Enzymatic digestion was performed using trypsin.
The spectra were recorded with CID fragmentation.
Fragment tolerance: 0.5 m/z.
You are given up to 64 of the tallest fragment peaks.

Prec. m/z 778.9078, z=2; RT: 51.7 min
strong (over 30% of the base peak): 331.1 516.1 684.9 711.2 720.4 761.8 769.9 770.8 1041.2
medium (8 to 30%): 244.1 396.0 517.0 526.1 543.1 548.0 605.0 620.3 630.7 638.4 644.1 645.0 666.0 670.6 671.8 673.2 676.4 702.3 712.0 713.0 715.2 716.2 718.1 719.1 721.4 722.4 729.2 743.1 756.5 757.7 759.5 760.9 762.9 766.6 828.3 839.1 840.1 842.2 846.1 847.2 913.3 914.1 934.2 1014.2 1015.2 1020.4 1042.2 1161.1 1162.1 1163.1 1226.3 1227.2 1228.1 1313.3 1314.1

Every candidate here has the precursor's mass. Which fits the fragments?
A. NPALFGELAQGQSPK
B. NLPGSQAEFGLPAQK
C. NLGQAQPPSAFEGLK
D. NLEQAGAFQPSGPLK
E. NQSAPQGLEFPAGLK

A; NPALFGELAQGQSPK. The matched b and y ions number 17 for A, 1 for B, 0 for C, 0 for D and 2 for E.

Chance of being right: 99%
Annotated peaks:
| m/z | ion |
|---|---|
| 244.1 | y(2) |
| 331.1 | y(3) |
| 396.0 | b(4) |
| 516.1 | y(5) |
| 517.0 | y(5) isotope |
| 526.1 | b(5)-NH3 |
| 543.1 | b(5) |
| 644.1 | y(6) |
| 673.2 | y(13)++ |
| 711.2 | b(7)-H2O |
| 712.0 | b(7)-H2O isotope |
| 715.2 | y(7) |
| 729.2 | b(7) |
| 769.9 | parent-H2O++ |
| 828.3 | y(8) |
| 842.2 | b(8) |
| 913.3 | b(9) |
| 914.1 | b(9) isotope |
| 1014.2 | y(10) |
| 1015.2 | y(10) isotope |
| 1041.2 | b(10) |
| 1042.2 | b(10) isotope |
| 1226.3 | b(12) |
| 1227.2 | b(12) isotope |
| 1313.3 | b(13) |